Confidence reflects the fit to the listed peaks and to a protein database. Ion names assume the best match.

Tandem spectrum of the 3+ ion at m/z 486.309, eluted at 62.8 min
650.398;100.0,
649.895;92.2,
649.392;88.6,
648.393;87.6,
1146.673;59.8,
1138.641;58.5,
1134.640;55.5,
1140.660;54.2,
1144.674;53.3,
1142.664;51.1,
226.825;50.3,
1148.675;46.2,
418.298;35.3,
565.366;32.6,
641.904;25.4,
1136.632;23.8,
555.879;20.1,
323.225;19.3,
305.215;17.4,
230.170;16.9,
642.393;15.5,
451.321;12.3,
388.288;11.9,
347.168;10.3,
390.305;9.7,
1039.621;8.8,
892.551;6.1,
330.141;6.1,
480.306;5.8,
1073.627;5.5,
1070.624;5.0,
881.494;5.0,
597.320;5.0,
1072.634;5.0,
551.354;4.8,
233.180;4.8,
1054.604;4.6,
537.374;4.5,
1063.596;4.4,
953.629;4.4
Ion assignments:
347.168  y3
892.551  y5
1039.621  y6
418.298  b1
565.366  b2
555.879  b4++
641.904  b6++
330.141  y3-NH3
390.305  a1
537.374  a2
480.306  prec-H2O+++
305.215  tag ion
Best match: (tmtpro)-LFLK(tmtpro)GDR
Posterior probability: 0.90
Other possibilities: none in contention
Molecular formula: C55[13C]14H115N13[15N]4O16
Monoisotopic mass: 1455.9059 Da
Protein match: Small ribosomal subunit protein uS4A (rpsD1, Q6MJ35)
Position in protein: 19-25
Organism: Bdellovibrio bacteriovorus
Observed mass: 1455.905 Da
Order not shown by the fragments: L3-K4, G5-D6

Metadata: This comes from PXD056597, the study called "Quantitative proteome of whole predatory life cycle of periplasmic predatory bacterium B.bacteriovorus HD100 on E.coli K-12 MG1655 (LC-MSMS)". Biological source: Bdellovibrio bacteriovorus HD100. Recorded for this sample: strain: HD100 and K-12 MG1655; material: cell pellet; genotype: wild type; medium: Ca/HEPES buffer. Digestion: trypsin. Tandem mass spectra were obtained on Orbitrap Fusion Lumos.